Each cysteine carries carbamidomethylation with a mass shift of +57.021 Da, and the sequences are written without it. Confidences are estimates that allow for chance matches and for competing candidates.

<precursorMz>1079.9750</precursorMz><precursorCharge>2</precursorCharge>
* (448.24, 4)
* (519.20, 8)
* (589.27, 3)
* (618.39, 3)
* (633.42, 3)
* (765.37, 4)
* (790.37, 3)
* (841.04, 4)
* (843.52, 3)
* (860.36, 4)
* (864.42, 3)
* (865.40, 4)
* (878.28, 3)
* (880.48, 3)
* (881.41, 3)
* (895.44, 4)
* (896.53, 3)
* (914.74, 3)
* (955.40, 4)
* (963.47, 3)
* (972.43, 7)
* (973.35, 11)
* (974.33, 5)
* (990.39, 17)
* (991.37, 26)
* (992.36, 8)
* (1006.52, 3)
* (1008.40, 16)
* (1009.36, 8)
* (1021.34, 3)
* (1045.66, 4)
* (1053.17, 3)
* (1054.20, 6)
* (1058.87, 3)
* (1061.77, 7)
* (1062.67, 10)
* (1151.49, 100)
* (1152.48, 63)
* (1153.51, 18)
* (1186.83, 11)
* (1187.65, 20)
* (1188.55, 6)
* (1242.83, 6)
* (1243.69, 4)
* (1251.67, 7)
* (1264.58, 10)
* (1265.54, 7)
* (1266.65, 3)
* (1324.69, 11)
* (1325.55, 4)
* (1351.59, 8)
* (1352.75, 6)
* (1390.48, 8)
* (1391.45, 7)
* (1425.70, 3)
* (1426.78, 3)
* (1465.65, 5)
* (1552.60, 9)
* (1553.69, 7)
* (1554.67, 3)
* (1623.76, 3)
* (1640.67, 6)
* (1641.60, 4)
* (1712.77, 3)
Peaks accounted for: no ion series assigned
Peptide candidates: not identified

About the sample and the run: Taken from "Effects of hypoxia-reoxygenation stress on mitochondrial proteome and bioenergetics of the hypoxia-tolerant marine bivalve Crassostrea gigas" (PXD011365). In terms of species, the sample is from Magallana gigas. The sample: material: gill mitochondria; extract: phosphoprotein-enriched mitochondrial proteins. The proteins were cleaved with trypsin. The spectra were recorded with CID fragmentation. Fragment masses are of low resolution, good to about 0.5 m/z.